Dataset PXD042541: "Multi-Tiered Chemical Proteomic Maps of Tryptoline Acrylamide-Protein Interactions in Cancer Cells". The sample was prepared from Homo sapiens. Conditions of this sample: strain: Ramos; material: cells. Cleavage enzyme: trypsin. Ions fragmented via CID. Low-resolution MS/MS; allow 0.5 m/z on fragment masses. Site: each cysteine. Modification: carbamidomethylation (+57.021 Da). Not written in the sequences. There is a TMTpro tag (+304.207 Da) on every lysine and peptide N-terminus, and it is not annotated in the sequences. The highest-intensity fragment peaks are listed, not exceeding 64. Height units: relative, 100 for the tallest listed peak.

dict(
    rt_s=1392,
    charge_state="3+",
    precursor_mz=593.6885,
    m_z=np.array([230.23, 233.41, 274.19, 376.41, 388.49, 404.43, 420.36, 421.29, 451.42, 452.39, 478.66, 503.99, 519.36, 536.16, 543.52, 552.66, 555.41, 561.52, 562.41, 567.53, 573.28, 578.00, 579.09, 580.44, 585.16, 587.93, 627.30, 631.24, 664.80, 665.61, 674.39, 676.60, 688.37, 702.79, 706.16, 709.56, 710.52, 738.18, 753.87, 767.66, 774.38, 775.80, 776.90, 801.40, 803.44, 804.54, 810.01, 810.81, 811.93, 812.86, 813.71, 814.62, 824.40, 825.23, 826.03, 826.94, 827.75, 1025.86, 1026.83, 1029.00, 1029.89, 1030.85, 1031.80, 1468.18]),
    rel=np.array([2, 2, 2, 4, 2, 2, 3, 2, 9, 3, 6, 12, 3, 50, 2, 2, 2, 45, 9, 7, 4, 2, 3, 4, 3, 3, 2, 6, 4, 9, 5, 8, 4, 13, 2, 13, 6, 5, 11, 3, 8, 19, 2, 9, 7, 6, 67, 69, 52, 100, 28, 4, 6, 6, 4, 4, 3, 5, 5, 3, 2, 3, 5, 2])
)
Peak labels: 451.42 y1 +K; 580.44 y2 +E; 709.56 y3 +E; 824.40 y4 +D; 702.79 y6 2+ +FK; 376.41 b1 +A; 536.16 b4 2+ +FKD; 587.93 prec-H2O 3+; 452.39 y1 isotope; 710.52 y3 isotope
Likeliest peptide: AFKDEEK (0.90)
Modified residues: only the fixed ones; Elemental formula: C62[13C]21H134N12[15N]6O23; Mass error: +2.3 ppm; Backbone bonds with an ion: 5 of 6; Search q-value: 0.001; Neutral mass: 1778.044 Da; Order not shown by the fragments: F2-K3